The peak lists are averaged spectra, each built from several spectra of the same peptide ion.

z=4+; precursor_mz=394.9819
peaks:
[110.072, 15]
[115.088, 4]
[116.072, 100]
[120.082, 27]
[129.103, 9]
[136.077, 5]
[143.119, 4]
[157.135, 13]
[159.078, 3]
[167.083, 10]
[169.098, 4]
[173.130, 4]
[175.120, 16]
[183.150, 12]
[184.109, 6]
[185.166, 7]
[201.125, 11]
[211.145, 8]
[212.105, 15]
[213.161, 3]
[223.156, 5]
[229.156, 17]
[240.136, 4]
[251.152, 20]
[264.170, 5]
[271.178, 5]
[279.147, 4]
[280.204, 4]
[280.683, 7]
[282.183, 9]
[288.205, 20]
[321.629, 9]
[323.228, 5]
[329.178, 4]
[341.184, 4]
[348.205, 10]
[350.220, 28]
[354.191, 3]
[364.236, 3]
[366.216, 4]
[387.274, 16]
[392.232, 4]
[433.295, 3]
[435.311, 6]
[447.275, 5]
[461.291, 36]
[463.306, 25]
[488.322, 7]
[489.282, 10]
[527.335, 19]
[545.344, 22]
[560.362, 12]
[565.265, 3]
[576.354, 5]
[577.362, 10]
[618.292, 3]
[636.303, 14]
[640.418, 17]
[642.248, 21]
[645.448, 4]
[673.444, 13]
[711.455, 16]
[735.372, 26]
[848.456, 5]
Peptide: TGKYDAVIALGTVIR (99%)
Modifications: none | Chemical formula: C71H121N19O21 | Calculated monoisotopic mass: 1575.8984 Da | Explained intensity: 27% | Cleavages seen: 10 of 14 | Protein match: 6,7-dimethyl-8-ribityllumazine synthase (ribE, P61714) | Protein positions: 70-84 | Protein's organism: Escherichia coli | Residues whose order the peaks leave open: T1-G2, K3-D5, A9-L10
Peak assignments: 136.08: imm(Y); 159.08: b2; 175.12: y1; 264.17: y5-H2O^2; 271.18: y2-NH3; 288.21: y2; 387.27: y3; 488.32: y4; 527.34: y5-H2O; 545.34: y5; 565.27: b5; 618.29: b6-H2O; 636.30: b6; 640.42: y6-H2O; 711.46: y7-H2O; 735.37: b7; 848.46: b8

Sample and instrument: The analysed material came from Escherichia coli. Precursor fragmentation: HCD.